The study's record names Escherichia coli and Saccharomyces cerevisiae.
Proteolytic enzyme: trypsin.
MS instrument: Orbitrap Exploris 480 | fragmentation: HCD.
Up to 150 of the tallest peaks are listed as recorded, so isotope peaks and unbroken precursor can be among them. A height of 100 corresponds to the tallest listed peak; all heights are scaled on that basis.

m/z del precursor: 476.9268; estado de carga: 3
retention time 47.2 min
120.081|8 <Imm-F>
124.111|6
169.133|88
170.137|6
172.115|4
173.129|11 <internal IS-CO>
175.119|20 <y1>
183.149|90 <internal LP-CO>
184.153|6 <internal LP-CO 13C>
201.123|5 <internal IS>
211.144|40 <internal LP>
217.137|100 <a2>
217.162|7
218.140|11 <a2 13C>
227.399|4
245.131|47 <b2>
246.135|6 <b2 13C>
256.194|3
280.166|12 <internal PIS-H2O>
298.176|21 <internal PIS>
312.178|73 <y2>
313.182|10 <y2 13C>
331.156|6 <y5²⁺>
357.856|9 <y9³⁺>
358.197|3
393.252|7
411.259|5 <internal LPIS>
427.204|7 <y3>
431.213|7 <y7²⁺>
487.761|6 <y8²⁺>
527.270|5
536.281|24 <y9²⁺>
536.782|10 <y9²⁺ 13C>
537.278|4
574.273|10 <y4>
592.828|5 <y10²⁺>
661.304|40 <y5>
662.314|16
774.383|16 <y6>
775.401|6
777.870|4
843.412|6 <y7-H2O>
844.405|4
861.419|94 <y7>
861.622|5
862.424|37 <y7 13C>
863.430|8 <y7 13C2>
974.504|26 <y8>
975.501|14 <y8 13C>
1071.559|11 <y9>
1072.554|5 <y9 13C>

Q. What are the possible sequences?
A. LMLPISLSFDHR 99%